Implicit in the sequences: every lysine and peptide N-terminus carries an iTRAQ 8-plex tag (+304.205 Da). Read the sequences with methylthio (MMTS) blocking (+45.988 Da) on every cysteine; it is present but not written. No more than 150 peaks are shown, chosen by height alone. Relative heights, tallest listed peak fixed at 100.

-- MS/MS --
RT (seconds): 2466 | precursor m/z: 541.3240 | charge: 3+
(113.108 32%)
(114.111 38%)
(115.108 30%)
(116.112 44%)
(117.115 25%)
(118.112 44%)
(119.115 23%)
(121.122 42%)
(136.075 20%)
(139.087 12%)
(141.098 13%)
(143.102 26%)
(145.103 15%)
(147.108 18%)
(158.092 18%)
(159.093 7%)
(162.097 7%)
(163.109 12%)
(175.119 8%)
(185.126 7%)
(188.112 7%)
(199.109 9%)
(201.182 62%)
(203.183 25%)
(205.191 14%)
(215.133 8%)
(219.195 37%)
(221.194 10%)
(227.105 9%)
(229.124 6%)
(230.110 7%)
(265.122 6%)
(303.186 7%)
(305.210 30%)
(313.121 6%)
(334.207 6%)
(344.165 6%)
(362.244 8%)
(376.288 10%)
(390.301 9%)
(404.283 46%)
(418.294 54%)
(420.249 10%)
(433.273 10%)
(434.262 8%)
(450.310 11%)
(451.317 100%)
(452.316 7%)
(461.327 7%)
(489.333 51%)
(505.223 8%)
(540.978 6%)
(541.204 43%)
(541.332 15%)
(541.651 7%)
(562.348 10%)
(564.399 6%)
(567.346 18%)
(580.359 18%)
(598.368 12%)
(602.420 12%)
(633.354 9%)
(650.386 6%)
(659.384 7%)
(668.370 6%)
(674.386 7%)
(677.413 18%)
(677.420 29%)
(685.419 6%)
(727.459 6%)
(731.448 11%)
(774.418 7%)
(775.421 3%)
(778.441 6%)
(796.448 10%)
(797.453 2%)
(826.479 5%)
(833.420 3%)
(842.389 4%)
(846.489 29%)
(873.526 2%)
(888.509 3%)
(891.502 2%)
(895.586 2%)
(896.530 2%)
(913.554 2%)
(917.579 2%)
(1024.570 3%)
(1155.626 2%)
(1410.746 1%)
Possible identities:
#1 IALEDVPEK (almost certain)
PTMs: only the fixed ones | Molecular formula: C59[13C]14H124N16[15N]2O22 | Calculated monoisotopic mass: 1620.9548 Da | Bond coverage: 8 of 8 | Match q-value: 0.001 | Protein: mRNA cap guanine-N(7) methyltransferase (RNMT, O43148) | Organism: Homo sapiens | Precursor neutral mass: 1620.950 Da | Order not fixed by the main ion series: none
Fragment matches:
y1 451.317
y2 580.359
y3 677.413
y5 891.502
b1 418.294
b2 489.333
b3 602.420
b4 731.448
b5 846.489
y2-H2O 562.348
a1 390.301
whole tag 305.210
reporter 113.108
reporter 114.111
reporter 115.108
reporter 116.112
reporter 117.115
reporter 118.112
reporter 119.115
reporter 121.122
y1 13C 452.316

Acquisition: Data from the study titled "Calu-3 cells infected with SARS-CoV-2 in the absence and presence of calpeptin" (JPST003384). Source species: Homo sapiens. The enzyme used for digestion was trypsin. Spectra were acquired on TripleTOF 5600.